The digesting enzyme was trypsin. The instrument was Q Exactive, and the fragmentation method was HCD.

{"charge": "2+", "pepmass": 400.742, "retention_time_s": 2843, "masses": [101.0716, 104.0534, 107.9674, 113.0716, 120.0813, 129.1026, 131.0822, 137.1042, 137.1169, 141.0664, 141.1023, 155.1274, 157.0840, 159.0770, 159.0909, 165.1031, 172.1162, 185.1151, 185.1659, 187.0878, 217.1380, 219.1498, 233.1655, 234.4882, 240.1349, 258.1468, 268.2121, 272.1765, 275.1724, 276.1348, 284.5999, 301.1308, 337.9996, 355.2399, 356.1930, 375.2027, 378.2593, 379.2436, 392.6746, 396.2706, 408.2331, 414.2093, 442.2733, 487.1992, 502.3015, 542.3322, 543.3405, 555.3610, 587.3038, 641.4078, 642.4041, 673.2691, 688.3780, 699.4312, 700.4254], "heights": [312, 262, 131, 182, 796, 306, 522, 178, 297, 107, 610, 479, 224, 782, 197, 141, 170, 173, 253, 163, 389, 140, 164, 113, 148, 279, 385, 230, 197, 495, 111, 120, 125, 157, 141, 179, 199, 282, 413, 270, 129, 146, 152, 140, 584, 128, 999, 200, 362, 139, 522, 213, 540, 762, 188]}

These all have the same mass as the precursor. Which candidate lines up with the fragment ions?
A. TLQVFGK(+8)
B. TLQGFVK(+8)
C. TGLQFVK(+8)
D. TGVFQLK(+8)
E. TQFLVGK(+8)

Answer: D
The number of matched b and y ions is 3 for A, 2 for B, 4 for C, 9 for D and 2 for E.

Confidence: secure, 99%
Assigned peaks: y1+ at 155.1274 | y2+ at 268.2121 | y3+ at 396.2706 | y4+ at 543.3405 | y4++ at 272.1765 | y5+ at 642.4041 | y6+ at 699.4312 | b2+ at 159.0770 | b3+ at 258.1468 | y1-H2O+ at 137.1169 | y3-H2O+ at 378.2593 | y3-NH3+ at 379.2436 | b2-H2O+ at 141.0664 | b3-H2O+ at 240.1349 | a2+ at 131.0822 | internal FQ at 276.1348 | internal VFQ at 375.2027 | immonium Q at 101.0716 | immonium F at 120.0813